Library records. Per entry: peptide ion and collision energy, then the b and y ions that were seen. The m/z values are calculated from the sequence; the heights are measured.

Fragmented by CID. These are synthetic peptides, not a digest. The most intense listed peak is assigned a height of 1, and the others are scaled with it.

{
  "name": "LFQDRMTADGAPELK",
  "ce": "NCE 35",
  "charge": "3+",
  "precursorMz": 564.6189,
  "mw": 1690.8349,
  "mz": [195.12,260.20,261.16,279.17,330.68,365.19,389.22,389.24,396.20,400.71,446.72,451.23,482.24,486.29,504.25,516.76,539.75,557.33,568.26,594.81,603.78,614.35,652.31,652.32,660.35,716.35,716.83,729.38,773.37,789.88,791.39,800.41,892.43,901.46,963.47,1032.50,1078.50,1135.52,1188.60,1206.56],
  "intensity": [0.01,0.04,0.08,0.01,0.01,0.01,0.02,0.02,0.01,0.01,0.06,0.02,0.05,0.11,0.01,0.02,0.14,0.03,0.01,0.03,0.06,0.11,0.15,0.15,0.01,1.00,1.00,0.16,0.02,0.12,0.04,0.09,0.02,0.02,0.02,0.01,0.01,0.01,0.01,0.01],
  "label": ["y3^2","y2","b2","y5^2","b5^2","y7^2","b3","y3","b6^2","y8^2","b7^2","y9^2","b8^2","y4","b4","y10^2","b9^2","y5","b10^2","y11^2","b11^2","y6","b12^2","y12^2","b5","y13^2","b13^2","y7","b14^2","y14^2","b6","y8","b7","y9","b8","y10","b9","b10","y11","b11"]
}

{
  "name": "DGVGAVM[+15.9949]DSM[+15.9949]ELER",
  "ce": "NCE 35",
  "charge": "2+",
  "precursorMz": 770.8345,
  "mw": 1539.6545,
  "mz": [272.12,304.16,329.15,400.18,417.25,448.19,499.25,521.71,546.29,571.25,606.77,635.28,646.29,684.81,693.32,713.32,761.31,780.36,848.35,895.38,995.38,1042.42,1124.42,1141.49,1212.52,1237.51,1269.54,1366.55,1368.61],
  "intensity": [0.02,0.10,0.03,0.14,0.09,0.01,0.15,0.09,0.13,0.10,0.06,0.58,0.10,0.25,0.09,0.17,0.15,0.20,0.03,0.51,0.04,1.00,0.07,0.53,0.10,0.08,0.22,0.08,0.01],
  "label": ["b3","y2","b4","b5","y3","y7^2","b6","y8^2","y4","y9^2","y10^2","y11^2","b7","y12^2","y5","y13^2","b8","y6","b9","y7","b10","y8","b11","y9","y10","b12","y11","b13","y12"]
}

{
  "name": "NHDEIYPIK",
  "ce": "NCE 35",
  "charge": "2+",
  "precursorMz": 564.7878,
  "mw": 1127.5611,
  "mz": [252.11,260.20,305.14,317.20,357.25,367.14,386.67,435.19,439.24,496.18,507.77,520.31,609.26,633.40,762.44,772.33,869.38,877.47,982.46,1014.53],
  "intensity": [0.41,0.06,0.02,0.01,0.63,0.10,0.02,0.13,0.03,0.14,0.50,0.32,0.25,0.15,0.28,0.76,0.06,1.00,0.32,0.01],
  "label": ["b2","y2","b5^2","y5^2","y3","b3","b6^2","b7^2","y7^2","b4","y8^2","y4","b5","y5","y6","b6","b7","y7","b8","y8"]
}

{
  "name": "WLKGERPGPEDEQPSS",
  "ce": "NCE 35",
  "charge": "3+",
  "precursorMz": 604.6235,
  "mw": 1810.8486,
  "mz": [193.08,290.13,300.17,385.72,418.19,428.27,462.76,485.29,511.28,547.24,575.80,614.33,633.32,662.26,692.80,697.84,756.85,761.87,770.43,810.39,813.39,853.91,888.36,945.38,1021.56,1042.43,1265.63,1394.67],
  "intensity": [0.01,0.09,0.01,0.01,0.01,0.01,0.01,0.01,0.01,0.01,0.01,0.01,0.02,0.01,0.01,0.02,0.01,1.00,0.01,0.01,0.01,0.09,0.01,0.01,0.01,0.01,0.01,0.01],
  "label": ["y2","y3","b2","b6^2","y4","b3","b8^2","b4","b9^2","y5","b10^2","b5","b11^2","y6","y13^2","b12^2","y14^2","b13^2","b6","b14^2","y15^2","b15^2","y8","y9","b9","y10","b11","b12"]
}

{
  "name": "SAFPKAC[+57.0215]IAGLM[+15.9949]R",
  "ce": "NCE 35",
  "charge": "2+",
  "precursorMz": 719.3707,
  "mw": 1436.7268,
  "mz": [306.14,322.15,338.69,403.20,418.71,435.24,438.23,454.23,473.74,492.26,502.26,518.28,531.29,558.80,563.30,566.80,602.33,632.31,640.34,675.85,676.38,762.36,836.41,875.44,907.45,946.48,1003.50,1035.54,1116.59,1132.60,1263.62,1279.66],
  "intensity": [0.01,0.01,0.01,0.01,0.01,0.01,0.01,0.01,0.01,0.07,0.01,0.05,0.01,0.01,0.08,1.00,0.07,0.03,0.30,0.07,0.08,0.02,0.14,0.04,0.23,0.03,0.01,0.05,0.02,0.17,0.02,0.01],
  "label": ["b3","y2","y6^2","b4","y7^2","y3","b8^2","y8^2","b9^2","y4","b10^2","y9^2","b5","b11^2","y5","y10^2","b6","b12^2","y11^2","y12^2","y6","b7","y7","b8","y8","b9","b10","y9","b11","y10","b12","y11"]
}

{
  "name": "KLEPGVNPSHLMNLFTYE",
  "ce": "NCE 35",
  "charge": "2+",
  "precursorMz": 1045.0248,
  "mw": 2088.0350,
  "mz": [311.12,371.23,412.17,468.28,525.30,530.28,559.24,584.28,586.82,624.37,627.79,652.34,672.32,676.32,709.37,733.34,738.41,765.91,782.88,786.37,811.39,835.47,839.44,859.91,889.97,917.41,922.50,924.44,971.50,980.98,1030.49,1059.56,1167.55,1172.64,1254.58,1303.68,1351.64,1417.73,1465.68,1530.81,1564.75,1621.77,1677.88,1718.82,1778.93,1847.86,1941.99,1960.95],
  "intensity": [0.02,0.07,0.03,0.01,0.01,0.01,0.06,0.01,0.02,0.11,0.01,0.02,0.03,0.01,0.07,0.01,0.15,0.19,0.03,0.03,0.01,0.02,0.41,0.04,0.67,0.03,0.07,0.03,1.00,0.04,0.02,0.12,0.06,0.19,0.02,0.21,0.22,0.11,0.15,0.20,0.01,0.01,0.06,0.30,0.01,0.01,0.01,0.01],
  "label": ["y2","b3","y3","b4","b5","b10^2","y4","y9^2","b11^2","b6","y10^2","b12^2","y5","y11^2","b13^2","y12^2","b7","b14^2","y13^2","y6","y14^2","b8","b15^2","y15^2","b16^2","y7","b9","y16^2","b17^2","y17^2","y8","b10","y9","b11","y10","b12","y11","b13","y12","b14","y13","y14","b15","y15","b16","y16","b17","y17"]
}

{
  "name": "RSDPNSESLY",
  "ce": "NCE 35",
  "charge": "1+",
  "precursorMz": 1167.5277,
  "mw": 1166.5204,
  "mz": [359.17,382.20,456.22,511.24,570.26,598.27,657.30,712.31,786.34,809.37,873.37,924.39,986.45,1011.43],
  "intensity": [1.00,0.01,0.01,0.01,0.04,0.01,0.04,0.01,0.29,0.15,0.08,0.01,0.20,0.01],
  "label": ["b3","y3","b4","y4","b5","y5","b6","y6","b7","y7","b8","y8","b9","y9"]
}

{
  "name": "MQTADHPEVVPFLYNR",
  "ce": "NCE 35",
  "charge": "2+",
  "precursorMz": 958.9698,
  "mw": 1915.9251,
  "mz": [289.16,361.15,432.19,452.23,504.29,505.22,547.22,565.31,603.28,617.33,676.82,684.28,685.86,712.38,733.36,743.38,778.90,781.33,809.43,814.89,829.42,893.45,908.50,910.37,1007.57,1009.44,1108.51,1136.61,1205.56,1233.66,1352.63,1370.72,1465.71,1485.75,1556.79,1628.78,1657.83,1742.82],
  "intensity": [0.01,0.01,0.01,0.03,0.01,0.01,0.03,0.02,0.01,0.02,0.10,0.35,0.17,0.02,0.01,0.03,0.03,0.02,0.61,0.01,0.15,0.02,0.19,0.06,0.10,0.13,0.37,0.06,0.01,1.00,0.03,0.11,0.04,0.03,0.01,0.01,0.01,0.01],
  "label": ["y2","b3","b4","y3","y8^2","b9^2","b5","y4","b11^2","y10^2","b12^2","b6","y11^2","y5","b13^2","y12^2","y13^2","b7","y6","b14^2","y14^2","y15^2","y7","b8","y8","b9","b10","y9","b11","y10","b12","y11","b13","y12","y13","b14","y14","b15"]
}

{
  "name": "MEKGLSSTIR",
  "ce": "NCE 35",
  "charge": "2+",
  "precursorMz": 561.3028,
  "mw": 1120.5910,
  "mz": [175.12,261.09,280.15,282.16,288.20,367.18,367.21,389.19,389.25,431.26,446.21,474.25,476.28,495.78,563.31,646.32,676.40,733.35,733.42,834.40,861.52,947.49,990.56],
  "intensity": [0.02,0.07,0.01,0.01,0.01,0.01,0.01,0.07,0.07,0.95,0.07,0.01,0.09,0.09,0.01,0.03,0.17,1.00,1.00,0.01,0.21,0.02,0.04],
  "label": ["y1","b2","b5^2","y5^2","y2","b7^2","y7^2","b3","y3","y8^2","b4","b9^2","y4","y9^2","y5","b6","y6","b7","y7","b8","y8","b9","y9"]
}

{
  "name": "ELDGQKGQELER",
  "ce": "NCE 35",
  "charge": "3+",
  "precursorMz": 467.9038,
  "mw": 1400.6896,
  "mz": [175.12,209.13,243.13,273.65,304.16,336.17,337.68,358.16,364.68,366.19,415.18,417.25,428.71,430.24,493.23,494.26,522.78,543.24,546.29,549.77,580.29,614.30,671.34,674.35,728.36,731.37],
  "intensity": [0.05,0.02,0.04,0.05,0.19,0.01,0.09,0.01,0.08,0.10,0.01,0.39,0.01,1.00,0.01,0.14,0.50,0.01,0.54,0.01,0.73,0.02,0.01,0.04,0.01,0.02],
  "label": ["y1","y3^2","b2","y4^2","y2","b6^2","y5^2","b3","b7^2","y6^2","b4","y3","b8^2","y7^2","b9^2","y8^2","y9^2","b5","y4","b10^2","y10^2","b11^2","b6","y5","b7","y6"]
}

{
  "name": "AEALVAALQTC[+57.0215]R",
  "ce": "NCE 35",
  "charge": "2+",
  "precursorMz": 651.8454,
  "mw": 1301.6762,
  "mz": [201.09,272.12,335.15,385.21,410.21,436.20,459.74,484.28,516.29,551.81,555.31,564.26,616.33,626.35,677.34,739.43,748.38,819.41,867.49,918.48,968.54,1031.57,1102.60,1128.57],
  "intensity": [0.04,0.10,0.27,0.16,0.01,0.55,0.01,0.38,0.03,0.07,0.38,0.74,0.02,0.45,0.57,0.67,0.61,1.00,0.37,0.38,0.32,0.05,0.05,0.06],
  "label": ["b2","b3","y2","b4","y7^2","y3","y8^2","b5","y9^2","y10^2","b6","y4","y11^2","b7","y5","b8","y6","y7","b9","y8","b10","y9","y10","b11"]
}

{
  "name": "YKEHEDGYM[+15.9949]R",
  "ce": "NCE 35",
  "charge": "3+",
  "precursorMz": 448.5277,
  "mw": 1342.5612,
  "mz": [146.59,175.12,211.11,243.11,271.62,279.64,292.17,322.15,329.14,344.16,401.67,421.21,430.18,462.19,485.22,511.71,526.71,542.24,558.27,585.23,590.76,657.27,687.31,786.31,802.34,923.37,1022.42,1052.41],
  "intensity": [0.01,0.25,0.03,0.05,0.08,0.11,0.13,0.17,0.05,0.35,0.77,1.00,0.60,0.13,0.17,0.06,0.59,0.53,0.73,0.19,0.52,0.29,0.01,0.08,0.01,0.01,0.01,0.01],
  "label": ["b2^2","y1","b3^2","y3^2","y4^2","b4^2","b2","y2","y5^2","b5^2","b6^2","b3","b7^2","y7^2","y3","b8^2","y8^2","y4","b4","b9^2","y9^2","y5","b5","y6","b6","y7","b8","y8"]
}

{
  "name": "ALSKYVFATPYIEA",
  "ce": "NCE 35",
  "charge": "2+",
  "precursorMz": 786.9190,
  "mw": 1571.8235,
  "mz": [219.10,272.16,332.18,400.26,405.23,491.27,495.24,539.80,563.32,592.30,621.33,651.34,662.39,677.87,693.35,742.40,751.40,764.38,809.46,880.49,911.45,981.54,1010.52,1078.59,1173.58,1241.66,1301.68,1354.74,1388.71,1483.78],
  "intensity": [0.01,0.01,0.03,0.02,0.01,0.01,0.01,0.01,0.03,0.89,0.09,0.01,0.45,0.15,0.83,0.21,0.03,0.27,0.36,0.91,0.40,1.00,0.04,0.01,0.02,0.12,0.01,0.20,0.01,0.01],
  "label": ["y2","b3","y3","b4","b7^2","b9^2","y4","b10^2","b5","y5","b11^2","y11^2","b6","b12^2","y6","b13^2","y13^2","y7","b7","b8","y8","b9","y9","b10","y10","b11","y11","b12","y12","b13"]
}

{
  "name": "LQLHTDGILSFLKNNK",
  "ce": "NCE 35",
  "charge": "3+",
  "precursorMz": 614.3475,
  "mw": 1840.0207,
  "mz": [188.10,242.15,252.15,261.16,297.17,308.69,355.23,375.20,382.23,383.20,425.74,439.74,482.28,492.29,496.28,503.29,538.83,539.80,567.34,593.34,616.38,624.85,669.87,675.37,708.37,743.90,763.45,765.39,790.94,800.45,847.96,850.48,864.48,878.47,963.56,991.56,1076.65,1078.59,1133.67,1225.66,1248.69,1338.74,1349.74,1466.84],
  "intensity": [0.01,0.14,0.01,0.03,0.01,0.01,0.04,0.07,0.04,0.01,0.15,0.01,0.10,0.05,0.06,0.09,0.02,0.04,0.10,0.07,0.01,0.03,0.01,0.24,0.03,0.52,0.10,0.05,0.05,1.00,0.05,0.19,0.04,0.17,0.04,0.04,0.01,0.02,0.02,0.02,0.01,0.01,0.02,0.01],
  "label": ["y3^2","b2","y4^2","y2","b5^2","y5^2","b3","y3","y6^2","b7^2","y7^2","b8^2","y8^2","b4","b9^2","y4","y9^2","b10^2","y10^2","b5","y5","y11^2","b12^2","y12^2","b6","y13^2","y6","b7","b14^2","y14^2","b15^2","y7","y15^2","b8","y8","b9","y9","b10","y10","b11","y11","b12","y12","b13"]
}